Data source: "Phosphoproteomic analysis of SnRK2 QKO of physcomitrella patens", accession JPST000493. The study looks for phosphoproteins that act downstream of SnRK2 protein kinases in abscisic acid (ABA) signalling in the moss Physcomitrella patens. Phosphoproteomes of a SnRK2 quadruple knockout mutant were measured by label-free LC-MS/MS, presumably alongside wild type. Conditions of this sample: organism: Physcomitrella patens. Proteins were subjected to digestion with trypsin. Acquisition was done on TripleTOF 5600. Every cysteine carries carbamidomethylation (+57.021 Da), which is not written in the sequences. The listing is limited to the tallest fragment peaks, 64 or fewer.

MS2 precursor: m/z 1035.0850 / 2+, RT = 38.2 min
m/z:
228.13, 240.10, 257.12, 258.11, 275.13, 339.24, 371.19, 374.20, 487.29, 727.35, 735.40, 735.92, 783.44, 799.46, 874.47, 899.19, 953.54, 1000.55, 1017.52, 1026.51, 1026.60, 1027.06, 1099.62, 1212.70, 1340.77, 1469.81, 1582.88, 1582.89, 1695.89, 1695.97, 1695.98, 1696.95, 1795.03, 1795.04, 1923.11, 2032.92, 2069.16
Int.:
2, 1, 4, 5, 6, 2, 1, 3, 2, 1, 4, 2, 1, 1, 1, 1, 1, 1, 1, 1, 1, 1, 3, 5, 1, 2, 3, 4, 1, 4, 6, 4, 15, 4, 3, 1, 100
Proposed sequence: KPIPSIYSNVIQELLVQQ, probability 99%
Formula: C95H157N23O28; Matched intensity: 83%; Measured neutral mass: 2068.155 Da; Cleavage: one end was not made by the enzyme; Order taken from the database: K1-I3, P4-Y7, S8-N9
Fragment assignments: 257.12 y2-H2O; 258.11 y2-NH3; 275.13 y2; 339.24 b3; 371.19 int. IQE; 374.20 y3; 487.29 y4; 735.40 b13 2+; 783.44 b14-NH3 2+; 799.46 b7; 953.54 y8-NH3; 1000.55 b9; 1099.62 b10; 1212.70 b11; 1340.77 b12; 1469.81 b13; 1582.88 b14; 1695.97 b15; 1795.03 b16; 1923.11 b17; 2069.16 parent